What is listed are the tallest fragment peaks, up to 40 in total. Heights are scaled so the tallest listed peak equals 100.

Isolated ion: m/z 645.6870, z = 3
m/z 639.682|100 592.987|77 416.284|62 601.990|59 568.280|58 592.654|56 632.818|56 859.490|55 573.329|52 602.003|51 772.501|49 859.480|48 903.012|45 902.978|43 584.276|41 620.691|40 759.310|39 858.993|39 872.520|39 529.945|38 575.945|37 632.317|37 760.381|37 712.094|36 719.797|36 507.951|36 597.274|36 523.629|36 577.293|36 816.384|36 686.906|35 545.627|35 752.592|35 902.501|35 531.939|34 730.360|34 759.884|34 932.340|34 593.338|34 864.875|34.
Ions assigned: y4 at 416.284, y7 at 772.501, y12++ at 686.906, y15++ at 858.993, y16++ at 902.501, y16+++ at 602.003, b13++ at 760.381, precursor-H2O+++ at 639.682, y15++ 13C at 859.490
ID: MSTDKKTEEIVKEGKVL
Estimated confidence: 90%
Molecular formula: C83H147N21O29S
Calculated mass: 1934.0394 Da
Precursor error: -0.1 ppm
Explained intensity: 26%
Bond coverage: 5 of 16
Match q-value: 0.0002

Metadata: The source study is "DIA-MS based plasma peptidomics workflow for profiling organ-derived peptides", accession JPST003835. Species sampled: Mus musculus. Recorded for this sample: material: kidney; extract: endogenous peptide extract. The peptides were analyzed without enzymatic digestion. The instrument used was timsTOF HT.